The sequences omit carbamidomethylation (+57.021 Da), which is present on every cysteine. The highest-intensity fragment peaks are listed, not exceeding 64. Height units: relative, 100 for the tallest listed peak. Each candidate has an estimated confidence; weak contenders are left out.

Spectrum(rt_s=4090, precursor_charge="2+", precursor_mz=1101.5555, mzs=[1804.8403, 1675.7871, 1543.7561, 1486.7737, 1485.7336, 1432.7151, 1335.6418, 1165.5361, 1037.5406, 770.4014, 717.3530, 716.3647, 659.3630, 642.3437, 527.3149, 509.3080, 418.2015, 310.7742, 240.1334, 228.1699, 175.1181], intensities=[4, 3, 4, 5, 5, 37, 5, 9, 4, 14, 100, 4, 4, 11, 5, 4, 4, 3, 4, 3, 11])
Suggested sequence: IGVKEDQPGLGYLDPTTNER
Assignment confidence: 90%
Mods: none
Mass error: +0.0 ppm
Share of listed intensity explained: 90%
Bond coverage: 9 of 19
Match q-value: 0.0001
Fragment assignments: 175.1181 y(1) | 418.2015 y(3) | 717.3530 y(6) | 1165.5361 y(10) | 1335.6418 y(12) | 1432.7151 y(13) | 1675.7871 y(15) | 1804.8403 y(16) | 527.3149 b(5) | 642.3437 b(6) | 770.4014 b(7) | 1485.7336 b(14) | 1543.7561 y(14)-NH3 | 509.3080 b(5)-H2O | 228.1699 int(VK)

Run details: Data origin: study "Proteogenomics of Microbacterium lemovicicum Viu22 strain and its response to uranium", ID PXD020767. Sample origin: Microbacterium sp. LEw-1055. The sample: strain: Viu22. The peptides come from proteins digested with trypsin. Mass spectrometer used: Q Exactive HF.